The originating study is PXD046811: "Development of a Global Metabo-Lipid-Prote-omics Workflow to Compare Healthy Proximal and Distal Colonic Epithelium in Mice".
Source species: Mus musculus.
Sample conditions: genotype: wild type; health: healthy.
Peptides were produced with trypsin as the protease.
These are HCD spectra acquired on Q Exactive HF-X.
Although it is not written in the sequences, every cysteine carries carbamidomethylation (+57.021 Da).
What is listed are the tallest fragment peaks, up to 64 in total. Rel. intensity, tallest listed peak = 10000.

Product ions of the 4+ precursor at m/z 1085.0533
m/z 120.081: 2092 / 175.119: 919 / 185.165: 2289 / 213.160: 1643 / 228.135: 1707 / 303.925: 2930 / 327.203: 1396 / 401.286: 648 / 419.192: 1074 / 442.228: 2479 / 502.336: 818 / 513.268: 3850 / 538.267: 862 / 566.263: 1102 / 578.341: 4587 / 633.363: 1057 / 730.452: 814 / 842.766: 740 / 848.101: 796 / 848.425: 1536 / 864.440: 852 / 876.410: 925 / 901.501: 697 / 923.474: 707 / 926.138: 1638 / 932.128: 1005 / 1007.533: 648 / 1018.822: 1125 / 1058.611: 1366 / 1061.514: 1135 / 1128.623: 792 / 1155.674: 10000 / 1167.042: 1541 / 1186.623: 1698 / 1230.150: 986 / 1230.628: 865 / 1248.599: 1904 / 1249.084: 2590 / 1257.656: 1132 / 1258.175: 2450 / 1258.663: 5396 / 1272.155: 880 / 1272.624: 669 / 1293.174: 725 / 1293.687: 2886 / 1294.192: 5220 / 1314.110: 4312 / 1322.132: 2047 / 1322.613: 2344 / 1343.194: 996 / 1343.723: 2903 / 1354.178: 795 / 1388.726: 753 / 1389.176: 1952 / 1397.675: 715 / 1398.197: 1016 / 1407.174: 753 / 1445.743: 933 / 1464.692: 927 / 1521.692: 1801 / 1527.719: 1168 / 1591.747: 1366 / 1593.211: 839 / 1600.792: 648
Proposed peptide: VLLALFCHEPCRPLHQLATDSTFSMEQPGGTLDLTLIR
Reliability: good, 90%
Other contenders: nothing close
Modified residues: only the fixed ones | Molecular formula: C191H306N52O57S3 | Theoretical neutral mass: 4336.1807 Da | Organism: Mus musculus | Neutral mass: 4336.184 Da
Fragment annotation:
120.081,imm F
175.119,y1
185.165,a2
213.160,b2
401.286,y3
502.336,y4
578.341,y11^2
633.363,y12-H2O^2
730.452,y6
932.128,b24^3
1018.822,b26^3
1058.611,y10
1061.514,b27^3
1155.674,y11
1186.623,b20^2
1272.155,b22-NH3^2
1322.613,b11-H2O
1354.178,b23^2
1389.176,b24-NH3^2
1397.675,b24^2
1527.719,b26^2
1591.747,b27^2